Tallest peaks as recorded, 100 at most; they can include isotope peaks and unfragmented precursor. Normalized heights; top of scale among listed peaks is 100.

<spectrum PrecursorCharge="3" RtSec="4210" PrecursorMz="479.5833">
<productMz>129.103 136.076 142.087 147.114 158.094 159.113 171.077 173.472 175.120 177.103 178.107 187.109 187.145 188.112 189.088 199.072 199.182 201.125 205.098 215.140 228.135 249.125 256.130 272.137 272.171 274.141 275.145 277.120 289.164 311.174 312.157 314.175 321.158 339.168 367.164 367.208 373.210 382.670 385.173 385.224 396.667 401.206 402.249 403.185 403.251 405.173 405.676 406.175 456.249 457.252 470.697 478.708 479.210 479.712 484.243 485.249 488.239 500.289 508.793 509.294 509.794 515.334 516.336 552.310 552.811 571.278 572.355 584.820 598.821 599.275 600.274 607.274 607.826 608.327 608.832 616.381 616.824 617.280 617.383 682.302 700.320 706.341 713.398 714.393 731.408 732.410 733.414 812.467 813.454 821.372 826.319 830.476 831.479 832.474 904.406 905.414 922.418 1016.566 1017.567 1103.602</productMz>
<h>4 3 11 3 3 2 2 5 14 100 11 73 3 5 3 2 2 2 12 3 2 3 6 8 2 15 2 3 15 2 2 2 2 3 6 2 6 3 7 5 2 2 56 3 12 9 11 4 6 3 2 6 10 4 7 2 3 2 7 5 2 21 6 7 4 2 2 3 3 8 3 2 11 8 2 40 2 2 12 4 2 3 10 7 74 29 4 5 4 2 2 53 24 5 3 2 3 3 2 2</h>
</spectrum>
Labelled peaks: 158.094 (y1-NH3), 175.120 (y1), 177.103 (a2), 178.107 (a2 isotope), 187.145 (TI-CO internal), 205.098 (b2), 215.140 (TI internal), 228.135 (LN internal), 249.125 (FE-CO internal), 256.130 (SK[Carboxymethyl]-H2O internal), 272.137 (y2-NH3), 274.141 (SK[Carboxymethyl] internal), 275.145 (SK[Carboxymethyl] internal isotope), 277.120 (FE internal), 289.164 (y2), 373.210 (SK[Carboxymethyl]V internal), 385.173 (ESK[Carboxymethyl]-H2O internal), 385.224 (y3-NH3), 401.206 (K[Carboxymethyl]VD internal), 402.249 (y3), 403.185 (ESK[Carboxymethyl] internal), 403.251 (y3 isotope), 488.239 (SK[Carboxymethyl]VD internal), 508.793 (y8^2+), 509.294 (y8^2+ isotope), 509.794 (y8^2+ 2nd isotope), 515.334 (y4), 516.336 (y4 isotope), 552.310 (y9^2+), 552.811 (y9^2+ isotope), 607.274 (b5), 607.826 (y10-H2O^2+), 608.327 (y10-H2O^2+ isotope), 608.832 (y10-H2O^2+ 2nd isotope), 616.381 (y5), 616.824 (y10^2+), 617.383 (y5 isotope), 706.341 (b6), 713.398 (y6-H2O), 731.408 (y6), 732.410 (y6 isotope), 733.414 (y6 2nd isotope), 812.467 (y7-H2O), 813.454 (y7-NH3), 821.372 (b7), 830.476 (y7), 831.479 (y7 isotope), 904.406 (b8-H2O), 905.414 (b8-H2O isotope), 922.418 (b8), 1103.602 (y9)
Top hit: GFESK[Carboxymethyl]VDTILNR - 75%
Precursor neutral mass: 1435.728 Da

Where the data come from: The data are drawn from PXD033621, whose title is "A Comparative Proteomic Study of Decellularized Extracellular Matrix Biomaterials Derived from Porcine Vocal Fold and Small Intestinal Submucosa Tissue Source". The sample material stems from Sus scrofa. Conditions of this sample: material: vocal fold; treatment: decellularized. Peptides were generated by digestion with trypsin. The data come from Orbitrap Fusion.